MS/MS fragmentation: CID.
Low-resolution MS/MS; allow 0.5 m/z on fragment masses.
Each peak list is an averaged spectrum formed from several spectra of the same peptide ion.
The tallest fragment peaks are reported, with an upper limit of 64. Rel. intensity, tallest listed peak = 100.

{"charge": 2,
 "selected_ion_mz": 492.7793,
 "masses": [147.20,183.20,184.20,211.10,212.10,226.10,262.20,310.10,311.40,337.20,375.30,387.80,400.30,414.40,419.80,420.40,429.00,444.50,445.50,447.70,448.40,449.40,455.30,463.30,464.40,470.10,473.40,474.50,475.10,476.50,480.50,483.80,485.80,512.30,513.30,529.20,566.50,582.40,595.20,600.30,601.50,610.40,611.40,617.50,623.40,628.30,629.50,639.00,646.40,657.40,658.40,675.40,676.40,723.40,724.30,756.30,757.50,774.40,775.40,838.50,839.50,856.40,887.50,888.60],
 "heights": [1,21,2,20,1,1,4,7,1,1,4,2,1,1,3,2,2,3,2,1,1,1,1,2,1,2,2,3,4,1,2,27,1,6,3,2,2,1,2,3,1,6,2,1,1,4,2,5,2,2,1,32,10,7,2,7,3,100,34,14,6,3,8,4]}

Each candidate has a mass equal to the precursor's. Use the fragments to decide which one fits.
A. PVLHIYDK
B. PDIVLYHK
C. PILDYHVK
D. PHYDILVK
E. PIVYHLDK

Answer: E

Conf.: 99%
Fragment ions: 774.40 is y6, 775.40 is y6 13C, 675.40 is y5, 483.80 is precursor-H2O(2+), 183.20 is a2, 211.10 is b2, 838.50 is b7, 676.40 is y5 13C, 887.50 is y7, 723.40 is b6, 310.10 is b3, 512.30 is y4, 839.50 is b7 13C, 610.40 is b5, 375.30 is y3, 888.60 is y7 13C, 262.20 is y2, 444.50 is y7(2+), 513.30 is y4 13C, 724.30 is b6 13C, 657.40 is y5-H2O, 473.40 is b4, 611.40 is b5 13C